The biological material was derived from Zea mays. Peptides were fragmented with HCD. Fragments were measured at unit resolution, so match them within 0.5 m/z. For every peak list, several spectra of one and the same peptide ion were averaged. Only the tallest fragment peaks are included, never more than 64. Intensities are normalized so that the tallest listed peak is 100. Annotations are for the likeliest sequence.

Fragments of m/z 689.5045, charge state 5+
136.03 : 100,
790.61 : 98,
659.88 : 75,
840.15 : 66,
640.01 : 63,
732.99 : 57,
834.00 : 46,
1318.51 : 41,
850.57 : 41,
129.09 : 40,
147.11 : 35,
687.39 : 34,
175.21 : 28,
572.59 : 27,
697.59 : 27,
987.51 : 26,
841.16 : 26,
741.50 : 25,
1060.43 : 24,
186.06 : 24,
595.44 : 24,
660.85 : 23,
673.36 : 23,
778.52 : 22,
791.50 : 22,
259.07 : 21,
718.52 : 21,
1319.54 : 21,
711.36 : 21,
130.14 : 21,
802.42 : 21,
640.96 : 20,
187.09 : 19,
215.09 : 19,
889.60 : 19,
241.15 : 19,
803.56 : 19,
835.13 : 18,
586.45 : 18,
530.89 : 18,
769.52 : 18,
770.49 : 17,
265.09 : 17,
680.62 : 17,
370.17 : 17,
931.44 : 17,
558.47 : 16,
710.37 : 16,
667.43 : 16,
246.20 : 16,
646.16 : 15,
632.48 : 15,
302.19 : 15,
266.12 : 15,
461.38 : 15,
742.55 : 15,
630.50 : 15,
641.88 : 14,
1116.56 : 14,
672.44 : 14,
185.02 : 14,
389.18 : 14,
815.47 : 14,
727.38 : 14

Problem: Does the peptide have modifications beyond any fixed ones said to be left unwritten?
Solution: No, none to report.

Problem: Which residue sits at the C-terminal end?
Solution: K, that is, lysine.

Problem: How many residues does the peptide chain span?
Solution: 31 amino acid residues.

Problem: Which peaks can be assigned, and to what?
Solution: 147.11 is y1 +K; 246.20 is y2 +V; 630.50 is y7; 687.39 is y8 +G; 850.57 is y9 +Y; 987.51 is y10 +H; 558.47 is y12²⁺ +GA; 640.01 is y13²⁺ +Y; 732.99 is y15²⁺ +AD; 790.61 is y16²⁺ +D; 840.15 is y17²⁺ +V; 889.60 is y18²⁺ +V; 673.36 is b5; 802.42 is b6 +E; 931.44 is b7 +E; 1060.43 is b8 +E; 530.89 is b8²⁺; 595.44 is b9²⁺ +E; 1318.51 is b10 +E; 659.88 is b10²⁺; 741.50 is b11²⁺ +Y; 834.00 is b13²⁺ +GQ; 129.09 is y1-H2O; 136.03 is Imm-Y; 1319.54 is b10 13C

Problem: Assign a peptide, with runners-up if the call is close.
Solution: KHDEYEEEEEYGQVVDADYGAHYGNAGAAVK, confident, 99%